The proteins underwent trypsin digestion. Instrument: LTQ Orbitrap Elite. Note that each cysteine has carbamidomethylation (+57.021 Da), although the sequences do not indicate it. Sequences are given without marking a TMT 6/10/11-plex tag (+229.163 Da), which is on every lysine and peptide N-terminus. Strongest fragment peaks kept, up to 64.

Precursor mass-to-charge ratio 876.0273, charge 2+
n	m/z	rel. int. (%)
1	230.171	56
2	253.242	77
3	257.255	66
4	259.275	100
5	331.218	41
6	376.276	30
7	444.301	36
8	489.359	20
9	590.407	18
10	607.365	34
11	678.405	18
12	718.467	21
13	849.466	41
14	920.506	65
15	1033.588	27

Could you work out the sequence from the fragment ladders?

In neutral form, the 2+ precursor at m/z 876.0273 has a mass of 1750.040 Da.

The y ladder begins at 19.018 (water plus a proton) and is read from the C-terminus:
y1 376.276: +357.258 = K(+229.16)
y2 489.359: +113.083 = L/I
y3 590.407: +101.048 = T
y4 718.467: +128.060 = Q
Between the last y ion and the whole peptide (MH+): 1032.58 = an unread stretch

b series read N-terminus first; origin at a proton (1.007):
b1 331.218: +330.211 = T with the terminal +229.16
b2 444.301: +113.083 = L/I
b3 607.365: +163.064 = Y
b4 678.405: +71.040 = A
b6 849.466: +171.061 = a gap (could be G + N, in either order)
b7 920.506: +71.040 = A
b8 1033.588: +113.082 = L/I

Together the steps give TLYA[gap 171.061]ALQTLK, with each open stretch written as its mass. Leu and Ile weigh the same, so both are written L.

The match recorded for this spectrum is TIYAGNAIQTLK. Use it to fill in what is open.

GN accounts for the 171.061 gap (calc. 171.064).
Calculated mass 1750.039 Da; observed 1750.040 Da.

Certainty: confident
Peak annotations:
| m/z | ion |
|---|---|
| 230.171 | tag ion |
| 331.218 | b1 |
| 376.276 | y1 |
| 444.301 | b2 |
| 489.359 | y2 |
| 590.407 | y3 |
| 607.365 | b3 |
| 678.405 | b4 |
| 718.467 | y4 |
| 849.466 | b6 |
| 920.506 | b7 |
| 1033.588 | b8 |